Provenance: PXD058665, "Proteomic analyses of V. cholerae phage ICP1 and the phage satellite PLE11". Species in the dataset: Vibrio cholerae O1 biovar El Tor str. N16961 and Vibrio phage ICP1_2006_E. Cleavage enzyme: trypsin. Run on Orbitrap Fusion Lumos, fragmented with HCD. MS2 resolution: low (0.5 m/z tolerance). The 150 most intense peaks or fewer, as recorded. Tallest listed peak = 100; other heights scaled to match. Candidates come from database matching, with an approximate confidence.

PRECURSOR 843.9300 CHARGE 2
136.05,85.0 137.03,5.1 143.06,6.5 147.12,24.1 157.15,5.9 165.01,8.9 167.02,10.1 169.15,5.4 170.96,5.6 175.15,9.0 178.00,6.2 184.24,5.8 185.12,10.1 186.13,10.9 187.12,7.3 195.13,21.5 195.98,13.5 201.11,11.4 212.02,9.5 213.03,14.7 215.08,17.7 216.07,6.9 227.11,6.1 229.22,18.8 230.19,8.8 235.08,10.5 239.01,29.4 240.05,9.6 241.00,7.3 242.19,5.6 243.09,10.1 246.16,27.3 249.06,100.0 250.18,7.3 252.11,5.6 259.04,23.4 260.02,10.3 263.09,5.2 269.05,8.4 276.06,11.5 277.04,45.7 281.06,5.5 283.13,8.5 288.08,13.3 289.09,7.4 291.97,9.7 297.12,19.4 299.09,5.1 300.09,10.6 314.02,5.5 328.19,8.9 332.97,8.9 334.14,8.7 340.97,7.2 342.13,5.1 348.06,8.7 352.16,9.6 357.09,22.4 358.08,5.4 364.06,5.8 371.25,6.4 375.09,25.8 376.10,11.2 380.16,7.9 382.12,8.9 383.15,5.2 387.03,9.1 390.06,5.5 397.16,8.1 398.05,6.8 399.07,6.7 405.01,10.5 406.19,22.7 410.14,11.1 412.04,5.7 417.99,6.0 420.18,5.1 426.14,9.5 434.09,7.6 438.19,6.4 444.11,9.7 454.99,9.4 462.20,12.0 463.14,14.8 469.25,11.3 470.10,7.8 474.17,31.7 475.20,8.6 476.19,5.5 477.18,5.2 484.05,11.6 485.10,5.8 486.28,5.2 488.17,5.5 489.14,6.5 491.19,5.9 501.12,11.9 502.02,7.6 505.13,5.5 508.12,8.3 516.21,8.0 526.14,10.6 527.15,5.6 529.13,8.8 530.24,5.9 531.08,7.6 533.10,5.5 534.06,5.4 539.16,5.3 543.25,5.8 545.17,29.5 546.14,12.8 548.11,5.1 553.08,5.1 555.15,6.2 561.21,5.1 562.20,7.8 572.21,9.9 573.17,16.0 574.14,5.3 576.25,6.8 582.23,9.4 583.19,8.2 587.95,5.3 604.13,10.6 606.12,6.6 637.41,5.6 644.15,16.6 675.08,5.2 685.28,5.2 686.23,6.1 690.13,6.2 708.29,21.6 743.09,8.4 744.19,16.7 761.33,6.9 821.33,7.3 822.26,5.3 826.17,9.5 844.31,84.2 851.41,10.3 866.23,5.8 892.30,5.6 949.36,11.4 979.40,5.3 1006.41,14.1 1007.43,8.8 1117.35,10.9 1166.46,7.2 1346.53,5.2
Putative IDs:
1. YIEM[Oxidation]QGGALYAVEVK (almost certain, 99%)
Theoretical neutral mass: 1685.8335 Da; Error: +7.1 ppm; Share of listed intensity explained: 26%; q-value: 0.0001; From protein: Uncharacterized protein ORF85 (ORF85, F1D1A7); Location: 285-299; Precursor neutral mass: 1685.845 Da; Stretches of unproven order: Y1-I2, G7-A8
Fragment ions: 147.12 y1; 246.16 y2; 249.06 a2; 259.04 b2-H2O; 277.04 b2; 357.09 y3-H2O; 375.09 y3; 406.19 b3; 474.17 y4; 545.17 y5; 546.14 y5 isotope; 553.08 b4; 708.29 y6; 821.33 y7; 866.23 b8; 949.36 y9; 979.40 b9; 1006.41 y10; 1007.43 y10 isotope